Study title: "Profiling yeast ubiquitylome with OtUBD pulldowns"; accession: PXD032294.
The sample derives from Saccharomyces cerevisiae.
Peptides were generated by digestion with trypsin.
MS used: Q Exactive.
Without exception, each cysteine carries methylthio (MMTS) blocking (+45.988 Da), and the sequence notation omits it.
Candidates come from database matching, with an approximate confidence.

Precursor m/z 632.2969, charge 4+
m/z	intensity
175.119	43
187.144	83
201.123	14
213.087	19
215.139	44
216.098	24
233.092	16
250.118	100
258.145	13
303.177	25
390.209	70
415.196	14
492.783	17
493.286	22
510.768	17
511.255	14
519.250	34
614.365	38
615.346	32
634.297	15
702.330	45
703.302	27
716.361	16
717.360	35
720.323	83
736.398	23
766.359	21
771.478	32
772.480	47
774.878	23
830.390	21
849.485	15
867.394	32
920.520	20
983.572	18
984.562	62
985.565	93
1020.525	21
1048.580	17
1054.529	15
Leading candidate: FGENIKEVHSFDQQFSNESGAR
Confidence in the match: 90%
Competing matches: none
Modifications: none
Monoisotopic mass: 2525.1571 Da
Mass error: +0.5 ppm
Explained intensity: 33%
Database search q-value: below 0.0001
Source protein: Midasin (MDN1, Q12019)
Stretches of unproven order: F1-H9, S10-D12, S16-N17, G20-A21
Peak identities: 175.119 = y1; 303.177 = y3; 390.209 = y4; 519.250 = y5; 720.323 = y7; 867.394 = y8; 1054.529 = b9; 702.330 = b12++; 766.359 = b13++; 830.390 = b14++; 703.302 = y7-NH3; 216.098 = SGA internal